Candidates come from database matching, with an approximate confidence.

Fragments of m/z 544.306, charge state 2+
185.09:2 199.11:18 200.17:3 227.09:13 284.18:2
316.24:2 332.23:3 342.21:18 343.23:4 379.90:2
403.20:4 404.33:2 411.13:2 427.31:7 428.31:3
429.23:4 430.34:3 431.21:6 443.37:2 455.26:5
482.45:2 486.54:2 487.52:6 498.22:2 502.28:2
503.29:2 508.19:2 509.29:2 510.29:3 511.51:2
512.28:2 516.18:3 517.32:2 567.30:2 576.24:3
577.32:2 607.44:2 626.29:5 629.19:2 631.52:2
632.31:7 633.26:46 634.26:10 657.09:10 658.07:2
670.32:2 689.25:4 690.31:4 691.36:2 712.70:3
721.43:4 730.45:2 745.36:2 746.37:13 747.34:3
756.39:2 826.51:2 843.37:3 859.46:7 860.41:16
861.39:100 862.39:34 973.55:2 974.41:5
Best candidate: IIDISDVFR[+10.0083]
How sure: 0.99
Other candidates: none close
PTMs: a heavy SILAC label on R9; Chemical formula: C43[13C]6H80N8[15N]4O15; Explained intensity: 64%; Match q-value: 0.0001; From protein: Aspartate--tRNA ligase, mitochondrial (DARS2, Q6PI48); Protein's organism: Homo sapiens; Order taken from the database: S5-D6
Peaks accounted for: y1+ = 185.09; a2+ = 199.11; b2+ = 227.09; y2+ = 332.23; b3+ = 342.21; y3+ = 431.21; b4+ = 455.26; y5+ = 633.26; y5+ iso1 = 634.26; y6+ = 746.37; y6+ iso1 = 747.34; b7+ = 756.39; y7-H2O+ = 843.37; y7+ = 861.39; y7+ iso1 = 862.39; y8+ = 974.41

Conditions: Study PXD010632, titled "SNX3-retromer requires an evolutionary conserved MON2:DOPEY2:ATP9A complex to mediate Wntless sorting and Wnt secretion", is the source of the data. Source species: Homo sapiens. Sample details: strain: RPE-1; material: cell lysate; extract: GFP nanotrap immunoprecipitation; silac channels: GFP (light), GFP-SNX3 (medium), GFP-SNX12 (heavy). Protein cleavage by trypsin. The spectra come from LTQ Orbitrap Velos, and fragmentation was by CID. MS2 resolution: low (0.5 m/z tolerance).